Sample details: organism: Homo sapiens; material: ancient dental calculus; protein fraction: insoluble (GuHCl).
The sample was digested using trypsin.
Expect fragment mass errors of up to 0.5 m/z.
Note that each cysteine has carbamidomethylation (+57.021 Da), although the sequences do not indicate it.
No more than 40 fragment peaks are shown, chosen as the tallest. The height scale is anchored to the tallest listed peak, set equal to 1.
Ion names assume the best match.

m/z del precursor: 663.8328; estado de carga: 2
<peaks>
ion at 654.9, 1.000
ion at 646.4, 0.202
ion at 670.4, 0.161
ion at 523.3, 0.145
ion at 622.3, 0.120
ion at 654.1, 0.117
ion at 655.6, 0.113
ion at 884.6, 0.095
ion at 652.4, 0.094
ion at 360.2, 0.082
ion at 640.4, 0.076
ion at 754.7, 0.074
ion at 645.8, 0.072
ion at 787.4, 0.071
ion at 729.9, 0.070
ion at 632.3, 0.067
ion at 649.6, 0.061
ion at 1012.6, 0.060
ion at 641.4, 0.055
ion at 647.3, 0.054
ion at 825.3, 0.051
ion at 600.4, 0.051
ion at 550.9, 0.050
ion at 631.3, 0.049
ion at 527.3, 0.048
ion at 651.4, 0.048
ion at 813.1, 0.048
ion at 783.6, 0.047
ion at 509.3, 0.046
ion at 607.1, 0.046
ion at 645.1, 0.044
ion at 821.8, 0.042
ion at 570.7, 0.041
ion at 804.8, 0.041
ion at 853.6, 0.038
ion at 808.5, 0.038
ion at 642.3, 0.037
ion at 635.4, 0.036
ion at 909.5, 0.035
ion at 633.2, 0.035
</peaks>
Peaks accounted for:
- 360.2: y(3)
- 523.3: y(4)
- 527.3: b(4)-NH3
- 640.4: b(5)-NH3
- 654.9: parent-H2O++
- 655.6: parent-NH3++
- 670.4: y(5)
- 783.6: y(6)
- 787.4: b(6)-NH3
- 884.6: y(7)
- 1012.6: y(8)
Assignment: QWQTLFYGQR [99%]
Share of listed intensity explained: 52%